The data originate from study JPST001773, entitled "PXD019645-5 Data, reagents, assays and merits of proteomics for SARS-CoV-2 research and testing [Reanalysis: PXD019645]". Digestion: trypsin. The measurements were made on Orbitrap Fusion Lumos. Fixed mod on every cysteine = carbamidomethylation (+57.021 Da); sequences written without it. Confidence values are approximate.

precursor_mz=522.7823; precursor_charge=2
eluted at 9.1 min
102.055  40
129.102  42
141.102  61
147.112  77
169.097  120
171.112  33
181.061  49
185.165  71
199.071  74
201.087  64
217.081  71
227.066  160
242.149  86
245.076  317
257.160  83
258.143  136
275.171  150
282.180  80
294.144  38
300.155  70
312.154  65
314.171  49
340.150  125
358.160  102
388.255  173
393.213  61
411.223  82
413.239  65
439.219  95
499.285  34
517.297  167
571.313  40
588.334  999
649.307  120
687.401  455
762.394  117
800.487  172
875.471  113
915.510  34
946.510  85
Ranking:
- EDIEGILQK, 0.99
Chemical formula: C45H77N11O17 | Monoisotopic mass: 1043.5499 Da | Precursor error: +0.2 ppm | Intensity explained: 48% | Observed mass: 1043.550 Da
Assignments:
102.055  40 a1
129.102  42 y1-H2O
141.102  61 ?
147.112  77 y1
169.097  120 ?
171.112  33 internal-GI
181.061  49 ?
185.165  71 ?
199.071  74 ?
201.087  64 ?
217.081  71 a2
227.066  160 b2-H2O
242.149  86 internal-LQ
245.076  317 b2
257.160  83 y2-H2O
258.143  136 y2-NH3
275.171  150 y2
282.180  80 ?
294.144  38 ?
300.155  70 internal-IEG
312.154  65 ?
314.171  49 ?
340.150  125 b3-H2O
358.160  102 b3
388.255  173 y3
393.213  61 ?
411.223  82 ?
413.239  65 internal-IEGI
439.219  95 ?
499.285  34 ?
517.297  167 ?
571.313  40 ?
588.334  999 ?
649.307  120 ?
687.401  455 y6
762.394  117 ?
800.487  172 y7
875.471  113 ?
915.510  34 y8
946.510  85 ?